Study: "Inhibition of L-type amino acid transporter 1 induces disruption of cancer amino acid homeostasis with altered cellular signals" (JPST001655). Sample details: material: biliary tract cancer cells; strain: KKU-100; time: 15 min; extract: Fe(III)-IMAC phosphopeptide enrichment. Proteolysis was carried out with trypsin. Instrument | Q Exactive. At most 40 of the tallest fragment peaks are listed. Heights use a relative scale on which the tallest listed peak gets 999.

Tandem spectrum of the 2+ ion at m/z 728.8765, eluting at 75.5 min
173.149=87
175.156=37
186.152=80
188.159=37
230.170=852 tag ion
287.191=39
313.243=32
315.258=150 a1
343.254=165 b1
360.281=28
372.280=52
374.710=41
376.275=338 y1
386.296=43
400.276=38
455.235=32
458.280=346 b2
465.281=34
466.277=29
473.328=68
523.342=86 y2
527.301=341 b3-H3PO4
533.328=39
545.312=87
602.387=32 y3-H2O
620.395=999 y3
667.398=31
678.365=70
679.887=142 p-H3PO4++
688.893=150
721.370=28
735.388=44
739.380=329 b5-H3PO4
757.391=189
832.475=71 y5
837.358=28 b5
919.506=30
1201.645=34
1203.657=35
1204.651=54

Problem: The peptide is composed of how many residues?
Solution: The peptide is 8 residues long.

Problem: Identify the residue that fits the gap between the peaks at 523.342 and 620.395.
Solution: The residue mass of proline (P) is 97.053, which matches the gap of 97.053.

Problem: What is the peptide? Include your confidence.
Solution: (tmt)-LDS(ph)PDPFK(tmt) 0.99

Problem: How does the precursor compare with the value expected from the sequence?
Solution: Calculated m/z: 728.8781; error: -2.2 ppm.

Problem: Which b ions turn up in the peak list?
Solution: b1, b2 and b5.

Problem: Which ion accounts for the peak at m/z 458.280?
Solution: The identity of the m/z 458.280 peak is b2: the first 2 residues (LD), charge 1+.